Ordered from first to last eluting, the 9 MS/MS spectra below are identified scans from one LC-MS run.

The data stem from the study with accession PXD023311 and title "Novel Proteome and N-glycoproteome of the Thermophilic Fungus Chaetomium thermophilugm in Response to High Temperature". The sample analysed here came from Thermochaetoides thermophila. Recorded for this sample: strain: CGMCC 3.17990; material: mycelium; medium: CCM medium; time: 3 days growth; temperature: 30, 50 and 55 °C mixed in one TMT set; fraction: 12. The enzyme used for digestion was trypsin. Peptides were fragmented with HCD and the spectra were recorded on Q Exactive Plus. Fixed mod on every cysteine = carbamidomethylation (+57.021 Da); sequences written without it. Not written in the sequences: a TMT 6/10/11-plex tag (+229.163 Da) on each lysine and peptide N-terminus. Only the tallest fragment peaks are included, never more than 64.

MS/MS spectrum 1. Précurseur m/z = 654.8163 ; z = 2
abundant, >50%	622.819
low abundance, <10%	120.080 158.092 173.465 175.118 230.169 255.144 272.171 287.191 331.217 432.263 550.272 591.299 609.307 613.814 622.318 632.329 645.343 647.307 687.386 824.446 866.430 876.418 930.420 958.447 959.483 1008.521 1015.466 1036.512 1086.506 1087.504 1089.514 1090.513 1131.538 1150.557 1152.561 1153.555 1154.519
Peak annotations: immonium F at 120.080 | y1-NH3+ at 158.092 | y1+ at 175.118 | whole tag at 230.169 | b1+ at 287.191 | y6+ at 550.272 | precursor-CH4SO++ at 622.819 | b10-CH4SO+ at 866.430 | b10+ at 930.420 | y12-CH4SO+ at 958.447
Assignment: GPGGGGM(ox)GGGFGR
Match probability: 90%
Theoretical neutral mass: 1307.6244 Da; Backbone bonds with an ion: 4 of 12; Protein match: ATP-dependent RNA helicase DED1 (CTHT_0065070, G0SG53); Organism: Chaetomium thermophilum

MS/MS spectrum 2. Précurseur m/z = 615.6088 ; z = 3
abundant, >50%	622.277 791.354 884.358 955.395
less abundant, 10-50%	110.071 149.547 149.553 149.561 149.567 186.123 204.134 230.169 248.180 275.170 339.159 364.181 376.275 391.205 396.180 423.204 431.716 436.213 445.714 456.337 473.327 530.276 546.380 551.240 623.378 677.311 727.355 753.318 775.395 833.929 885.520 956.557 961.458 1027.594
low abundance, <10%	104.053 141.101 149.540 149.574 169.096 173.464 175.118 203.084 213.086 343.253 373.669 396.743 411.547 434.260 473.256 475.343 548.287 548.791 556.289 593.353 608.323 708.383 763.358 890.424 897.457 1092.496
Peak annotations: immonium M at 104.053 | y1+ at 175.118 | int AM at 203.084 | whole tag at 230.169 | y4+ at 436.213 | b2+ at 473.256 | b3+ at 530.276 | y5+ at 551.240 | y6+ at 622.277 | b4+ at 677.311 | b5-CH4SO+ at 727.355 | y7+ at 753.318 | a5+ at 763.358 | b5+ at 791.354 | y8+ at 884.358 | b6+ at 890.424 | b7-CH4SO+ at 897.457 | y9+ at 955.395 | b7+ at 961.458 | b8+ at 1092.496
Assignment: DQGM(ox)NVAMMADSSSR
Match probability: 99%
Theoretical neutral mass: 1843.8066 Da; Backbone bonds with an ion: 11 of 14; Protein match: V-type proton ATPase catalytic subunit A (CTHT_0027860, G0S792); Organism: Chaetomium thermophilum

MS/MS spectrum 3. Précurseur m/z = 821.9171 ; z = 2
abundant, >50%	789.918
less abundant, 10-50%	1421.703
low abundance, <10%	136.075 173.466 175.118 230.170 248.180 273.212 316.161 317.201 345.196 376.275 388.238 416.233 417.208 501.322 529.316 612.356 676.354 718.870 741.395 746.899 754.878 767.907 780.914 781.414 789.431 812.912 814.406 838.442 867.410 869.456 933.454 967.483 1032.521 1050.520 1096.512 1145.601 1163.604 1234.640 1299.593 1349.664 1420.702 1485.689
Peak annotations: immonium Y at 136.075 | y1+ at 175.118 | whole tag at 230.170 | y3-NH3+ at 316.161 | a1+ at 317.201 | b1+ at 345.196 | a2+ at 388.238 | b2+ at 416.233 | y4-NH3+ at 417.208 | a3+ at 501.322 | b3+ at 529.316 | b4-CH4SO+ at 612.356 | b4+ at 676.354 | b5-CH4SO+ at 741.395 | precursor-CH4SO++ at 789.918 | precursor-H2O++ at 812.912 | y7+ at 838.442 | b6-CH4SO+ at 869.456 | b6+ at 933.454 | y8+ at 967.483 | b7-CH4SO+ at 1032.521 | y9-CH4SO+ at 1050.520 | b7+ at 1096.512 | b8-CH4SO+ at 1145.601 | y10-CH4SO+ at 1163.604 | y11-CH4SO+ at 1234.640
Assignment: DALM(ox)EQYLTTGR
Match probability: 99%
Theoretical neutral mass: 1641.8235 Da; Backbone bonds with an ion: 8 of 11; Protein match: Acyltransferase-like protein (CTHT_0068560, G0SH37); Organism: Chaetomium thermophilum

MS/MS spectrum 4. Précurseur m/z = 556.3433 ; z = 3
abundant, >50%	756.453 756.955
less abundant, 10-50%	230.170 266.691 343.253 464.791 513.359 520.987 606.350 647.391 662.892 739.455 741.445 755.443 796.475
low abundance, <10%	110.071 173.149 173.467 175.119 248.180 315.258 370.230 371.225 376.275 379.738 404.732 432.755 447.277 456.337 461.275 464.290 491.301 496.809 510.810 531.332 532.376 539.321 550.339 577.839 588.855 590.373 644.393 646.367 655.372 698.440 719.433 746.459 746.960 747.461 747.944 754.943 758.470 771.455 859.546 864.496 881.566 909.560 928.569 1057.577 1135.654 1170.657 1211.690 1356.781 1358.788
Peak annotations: y1+ at 175.119 | whole tag at 230.170 | y2++ at 266.691 | a1+ at 315.258 | b1+ at 343.253 | y4-NH3++ at 371.225 | y4++ at 379.738 | b2+ at 456.337 | y6++ at 464.791 | b3+ at 513.359 | y2+ at 532.376 | precursor-H2O+++ at 550.339 | y8++ at 577.839 | y9++ at 606.350 | y3-NH3+ at 644.393 | y10++ at 662.892 | b5+ at 739.455 | y4-NH3+ at 741.445 | b10++ at 746.960 | b10++ isotope at 747.461 | y4+ at 758.470 | b6+ at 796.475 | a7+ at 881.566 | b7+ at 909.560 | y6+ at 928.569 | b9+ at 1135.654 | y9+ at 1211.690
Assignment: LIGPEGLPEKR
Match probability: 99%
Theoretical neutral mass: 1666.0183 Da; Backbone bonds with an ion: 8 of 10; Protein match: Metallo-beta-lactamase domain-containing protein (CTHT_0013210, G0S1D5); Organism: Chaetomium thermophilum

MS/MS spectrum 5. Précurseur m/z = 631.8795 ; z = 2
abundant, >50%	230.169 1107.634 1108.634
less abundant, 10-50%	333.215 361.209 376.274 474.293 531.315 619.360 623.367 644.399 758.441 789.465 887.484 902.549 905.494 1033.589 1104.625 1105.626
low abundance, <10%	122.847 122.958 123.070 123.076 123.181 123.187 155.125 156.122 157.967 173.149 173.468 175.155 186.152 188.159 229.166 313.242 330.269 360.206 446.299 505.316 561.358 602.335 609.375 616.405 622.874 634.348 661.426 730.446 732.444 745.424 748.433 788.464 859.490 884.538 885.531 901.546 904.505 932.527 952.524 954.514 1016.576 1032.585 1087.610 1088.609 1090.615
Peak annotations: whole tag at 230.169 | a1+ at 333.215 | b1+ at 361.209 | y1+ at 376.274 | a2+ at 446.299 | b2+ at 474.293 | y2+ at 505.316 | b3+ at 531.315 | y3-NH3+ at 602.335 | a4+ at 616.405 | y3+ at 619.360 | precursor-H2O++ at 622.874 | precursor-NH3++ at 623.367 | b4+ at 644.399 | a5+ at 730.446 | y4+ at 732.444 | b5+ at 758.441 | y5+ at 789.465 | a6+ at 859.490 | y6-H2O+ at 884.538 | b6+ at 887.484 | y6+ at 902.549
Assignment: MLGLNEK
Match probability: 99%
Theoretical neutral mass: 1261.7470 Da; Backbone bonds with an ion: 6 of 6; Protein match: 2-methylcitrate dehydratase-like protein (CTHT_0013170, G0S1D1); Organism: Chaetomium thermophilum

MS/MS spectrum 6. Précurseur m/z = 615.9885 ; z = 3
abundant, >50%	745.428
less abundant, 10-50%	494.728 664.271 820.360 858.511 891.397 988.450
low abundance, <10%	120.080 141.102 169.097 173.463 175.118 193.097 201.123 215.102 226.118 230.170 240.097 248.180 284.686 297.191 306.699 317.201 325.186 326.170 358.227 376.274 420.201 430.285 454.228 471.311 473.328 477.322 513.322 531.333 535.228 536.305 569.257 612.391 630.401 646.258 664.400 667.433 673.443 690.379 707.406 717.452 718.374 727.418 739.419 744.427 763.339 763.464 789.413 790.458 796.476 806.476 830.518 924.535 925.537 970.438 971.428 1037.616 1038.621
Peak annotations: int PA-CO at 141.102 | int PA at 169.097 | y1+ at 175.118 | int TV at 201.123 | int VD at 215.102 | int PAG at 226.118 | whole tag at 230.170 | b1+ at 317.201 | int PAGV at 325.186 | int DIP at 326.170 | y3+ at 420.201 | b2+ at 430.285 | int PAGVE at 454.228 | y9++ at 494.728 | b3-H2O+ at 513.322 | b3+ at 531.333 | y4+ at 535.228 | int PAGVED at 569.257 | b4-H2O+ at 612.391 | b4+ at 630.401 | y5-H2O+ at 646.258 | y5+ at 664.271 | b5-H2O+ at 727.418 | b5+ at 745.428 | y6+ at 763.339 | y7+ at 820.360 | a6+ at 830.518 | b6+ at 858.511 | y8+ at 891.397 | y9-H2O+ at 970.438 | y9-NH3+ at 971.428 | y9+ at 988.450
Assignment: SITVDIPAGVEDNMR
Match probability: 99%
Theoretical neutral mass: 1844.9505 Da; Backbone bonds with an ion: 13 of 14; Protein match: DnaJ homolog 1, mitochondrial (CTHT_0030270, G0S3Q7); Organism: Chaetomium thermophilum

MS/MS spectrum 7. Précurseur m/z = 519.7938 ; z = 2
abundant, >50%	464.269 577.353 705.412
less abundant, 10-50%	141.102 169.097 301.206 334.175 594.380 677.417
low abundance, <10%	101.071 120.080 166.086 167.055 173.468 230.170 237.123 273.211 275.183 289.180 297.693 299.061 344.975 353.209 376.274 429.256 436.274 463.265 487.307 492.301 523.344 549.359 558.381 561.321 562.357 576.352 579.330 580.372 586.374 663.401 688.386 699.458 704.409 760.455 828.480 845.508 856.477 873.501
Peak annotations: immonium Q at 101.071 | immonium F at 120.080 | int PA-CO at 141.102 | y1+ at 166.086 | int PA at 169.097 | whole tag at 230.170 | y2+ at 237.123 | a1+ at 273.211 | b1+ at 301.206 | y3+ at 334.175 | a2+ at 436.274 | b2+ at 464.269 | a3+ at 549.359 | b3+ at 577.353 | a4+ at 677.417 | b4-NH3+ at 688.386 | b4+ at 705.412 | a6+ at 845.508 | b6-NH3+ at 856.477 | b6+ at 873.501
Assignment: AYIQPAF
Match probability: 99%
Theoretical neutral mass: 1037.5749 Da; Backbone bonds with an ion: 6 of 6; Protein match: Nascent polypeptide-associated complex subunit alpha-like UBA domain-containing protein (CTHT_0058830, G0SCY6); Organism: Chaetomium thermophilum

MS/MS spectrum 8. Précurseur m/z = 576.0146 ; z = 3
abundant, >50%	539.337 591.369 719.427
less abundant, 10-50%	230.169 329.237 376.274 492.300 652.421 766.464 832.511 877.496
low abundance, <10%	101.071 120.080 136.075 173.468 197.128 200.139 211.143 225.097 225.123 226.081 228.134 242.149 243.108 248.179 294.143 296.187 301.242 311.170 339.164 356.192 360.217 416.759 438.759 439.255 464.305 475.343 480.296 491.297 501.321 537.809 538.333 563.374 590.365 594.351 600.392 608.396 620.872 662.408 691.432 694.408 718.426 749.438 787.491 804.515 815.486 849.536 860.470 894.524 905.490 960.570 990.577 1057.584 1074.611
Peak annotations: immonium Q at 101.071 | immonium Y at 136.075 | int VQ-CO at 200.139 | int VQ at 228.134 | whole tag at 230.169 | int QL at 242.149 | int QN at 243.108 | a1+ at 301.242 | b1+ at 329.237 | int LQN at 356.192 | y1+ at 376.274 | y5-NH3++ at 439.255 | a2+ at 464.305 | b2+ at 492.300 | y2+ at 539.337 | a3+ at 563.374 | b3+ at 591.369 | y3+ at 652.421 | a4+ at 691.432 | b4+ at 719.427 | y4-NH3+ at 749.438 | y4+ at 766.464 | a5+ at 804.515 | b5-NH3+ at 815.486 | b5+ at 832.511 | y5-NH3+ at 877.496 | y5+ at 894.524 | b6+ at 960.570 | y6-NH3+ at 990.577 | b7-NH3+ at 1057.584 | b7+ at 1074.611
Assignment: VYVQLQNLYK
Match probability: 99%
Theoretical neutral mass: 1725.0231 Da; Backbone bonds with an ion: 9 of 9; Protein match: NEDD8-activating enzyme E1 regulatory subunit (CTHT_0033830, G0S5W2); Organism: Chaetomium thermophilum

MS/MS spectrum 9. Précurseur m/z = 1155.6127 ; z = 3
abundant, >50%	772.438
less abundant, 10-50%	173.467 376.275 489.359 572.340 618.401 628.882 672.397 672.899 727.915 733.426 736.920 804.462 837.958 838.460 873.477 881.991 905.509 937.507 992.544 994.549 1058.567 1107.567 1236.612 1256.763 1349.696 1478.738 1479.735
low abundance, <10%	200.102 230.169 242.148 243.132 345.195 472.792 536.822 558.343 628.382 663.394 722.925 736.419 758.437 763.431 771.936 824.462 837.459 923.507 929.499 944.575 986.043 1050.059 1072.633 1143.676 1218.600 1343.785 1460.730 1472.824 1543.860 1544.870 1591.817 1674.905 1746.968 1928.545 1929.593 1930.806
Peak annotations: int QA at 200.102 | whole tag at 230.169 | int QL at 242.148 | int IE at 243.132 | b1+ at 345.195 | y1+ at 376.275 | b4++ at 472.792 | y2+ at 489.359 | b5++ at 536.822 | b6++ at 572.340 | y3+ at 618.401 | b7++ at 628.882 | b8-H2O++ at 663.394 | b8++ at 672.397 | b8++ isotope at 672.899 | b9-H2O++ at 727.915 | y4+ at 733.426 | b9++ at 736.920 | b10-H2O++ at 763.431 | b10++ at 772.438 | y5+ at 804.462 | b11++ at 837.958 | b11++ isotope at 838.460 | b12++ at 873.477 | y6+ at 905.509 | b13++ at 937.507 | b4+ at 944.575 | y7+ at 992.544 | b15-NH3++ at 1050.059 | b15++ at 1058.567 | b5+ at 1072.633 | y8+ at 1107.567 | b6+ at 1143.676 | y9-H2O+ at 1218.600 | y9+ at 1236.612 | b7+ at 1256.763 | b8+ at 1343.785 | y10+ at 1349.696 | y11-H2O+ at 1460.730 | b9+ at 1472.824 | y11+ at 1478.738 | b23-H2O++ at 1479.735 | b10+ at 1543.860 | b10+ isotope at 1544.870 | y12+ at 1591.817 | b11+ at 1674.905
Assignment: DKIEQALSEAMAQLEIEDSTADELK
Match probability: 99%
Theoretical neutral mass: 3463.8212 Da; Backbone bonds with an ion: 22 of 24; Protein match: Ribosome-associated molecular chaperone SSB1 (SSB1, G0SCU5); Organism: Chaetomium thermophilum